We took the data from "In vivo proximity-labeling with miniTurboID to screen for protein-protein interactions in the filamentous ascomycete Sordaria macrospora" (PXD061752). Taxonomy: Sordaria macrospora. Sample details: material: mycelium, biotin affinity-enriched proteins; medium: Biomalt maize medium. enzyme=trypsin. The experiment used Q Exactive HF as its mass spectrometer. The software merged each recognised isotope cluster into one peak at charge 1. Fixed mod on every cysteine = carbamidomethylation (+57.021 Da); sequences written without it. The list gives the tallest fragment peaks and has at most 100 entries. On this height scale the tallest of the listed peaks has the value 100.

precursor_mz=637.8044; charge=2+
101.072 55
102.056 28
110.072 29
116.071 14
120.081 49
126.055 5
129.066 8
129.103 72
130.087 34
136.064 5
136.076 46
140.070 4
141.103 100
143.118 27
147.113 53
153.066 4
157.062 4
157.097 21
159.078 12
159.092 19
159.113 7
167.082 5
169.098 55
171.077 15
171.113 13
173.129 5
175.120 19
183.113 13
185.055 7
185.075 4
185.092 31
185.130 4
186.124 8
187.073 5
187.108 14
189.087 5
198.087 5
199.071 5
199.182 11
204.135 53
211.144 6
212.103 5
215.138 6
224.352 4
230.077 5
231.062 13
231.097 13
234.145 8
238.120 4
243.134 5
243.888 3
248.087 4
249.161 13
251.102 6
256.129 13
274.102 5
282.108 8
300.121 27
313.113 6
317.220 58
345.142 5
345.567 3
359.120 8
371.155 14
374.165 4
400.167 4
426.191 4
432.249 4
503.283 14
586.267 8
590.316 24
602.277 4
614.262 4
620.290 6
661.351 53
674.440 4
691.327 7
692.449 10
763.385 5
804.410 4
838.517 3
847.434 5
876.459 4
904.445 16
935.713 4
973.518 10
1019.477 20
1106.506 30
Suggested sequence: APSDGWASADLGK
Confidence: 0.99
Modified residues: none | Chemical formula: C55H83N15O20 | Calculated mass: 1273.5939 Da | Precursor mass error: +0.3 ppm | Protein: Uncharacterized protein (SMACR_09267, A0A8S8ZEP6) | Position in protein: 470-482 | Observed mass: 1273.594 Da | Order not fixed by the main ion series: none
Peaks accounted for: {"147.11": "y1+", "204.14": "y2+", "317.22": "y3+", "432.25": "y4+", "503.28": "y5+", "590.32": "y6+", "661.35": "y7+", "847.43": "y8+", "904.45": "y9+", "1019.48": "y10+", "1106.51": "y11+", "602.28": "y12++", "169.10": "b2+", "256.13": "b3+", "371.16": "b4+", "614.26": "b6+", "129.10": "y1-H2O+", "130.09": "y1-NH3+", "186.12": "y2-H2O+", "187.11": "y2-NH3+", "238.12": "b3-H2O+", "141.10": "a2+", "586.27": "a6+", "143.12": "internal LG-CO", "157.10": "internal PS-CO", "159.08": "internal AS", "167.08": "internal PS-H2O", "171.11": "internal LG", "185.09": "internal PS", "187.07": "internal AD", "274.10": "internal SAD", "282.11": "internal PSD-H2O", "300.12": "internal PSD", "345.14": "internal ASAD", "159.09": "Imm-W"}